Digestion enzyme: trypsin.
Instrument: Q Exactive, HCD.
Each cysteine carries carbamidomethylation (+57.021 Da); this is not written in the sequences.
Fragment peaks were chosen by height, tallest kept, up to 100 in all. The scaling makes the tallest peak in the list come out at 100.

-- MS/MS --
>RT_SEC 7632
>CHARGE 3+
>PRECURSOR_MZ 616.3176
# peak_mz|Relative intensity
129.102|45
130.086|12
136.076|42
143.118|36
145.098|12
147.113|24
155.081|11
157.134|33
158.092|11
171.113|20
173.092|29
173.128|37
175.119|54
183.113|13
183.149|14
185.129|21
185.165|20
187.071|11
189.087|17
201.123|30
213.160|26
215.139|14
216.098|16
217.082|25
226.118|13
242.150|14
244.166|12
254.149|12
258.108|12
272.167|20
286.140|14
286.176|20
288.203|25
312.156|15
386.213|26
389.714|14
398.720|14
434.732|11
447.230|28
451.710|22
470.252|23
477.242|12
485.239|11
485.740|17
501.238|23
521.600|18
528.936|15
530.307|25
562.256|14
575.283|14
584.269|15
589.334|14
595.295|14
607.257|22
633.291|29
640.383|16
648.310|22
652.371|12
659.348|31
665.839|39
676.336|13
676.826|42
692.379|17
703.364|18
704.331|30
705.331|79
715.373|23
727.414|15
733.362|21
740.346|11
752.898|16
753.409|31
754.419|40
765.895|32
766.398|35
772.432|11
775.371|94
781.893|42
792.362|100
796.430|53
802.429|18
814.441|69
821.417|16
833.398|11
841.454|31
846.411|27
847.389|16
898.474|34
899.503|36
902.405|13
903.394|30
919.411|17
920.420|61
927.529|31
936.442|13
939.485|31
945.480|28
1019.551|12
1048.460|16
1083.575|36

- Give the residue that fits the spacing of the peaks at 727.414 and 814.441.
  The observed gap, 87.027, agrees with the residue mass of serine (S), 87.032.

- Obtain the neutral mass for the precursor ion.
  Evaluating 3 × (m/z − 1.00728) gives 1845.931 Da.

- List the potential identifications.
  LREAGLSSIQSGFDNPR
Confidence: near certain

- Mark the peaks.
  y7: 792.362
y6: 705.331
b8: 814.441
y8: 920.420
y1: 175.119
b8-H2O: 796.430
b9: 927.529
y8-NH3: 903.394
y3: 386.213
y4: 501.238
y5: 648.310
y8-H2O++: 451.710
y2: 272.167
b6: 640.383
b7: 727.414
b8-H2O++: 398.720
internal AGL: 242.150
y8-H2O: 902.405
internal EAG: 258.108
y1-NH3: 158.092

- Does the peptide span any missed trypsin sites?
  The peptide has 1, after R2.

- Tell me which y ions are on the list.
  y1, y2, y3, y4, y5, y6, y7 and y8.

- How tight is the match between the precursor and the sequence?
  The error is -1.3 ppm, given a calculated m/z of 616.3184.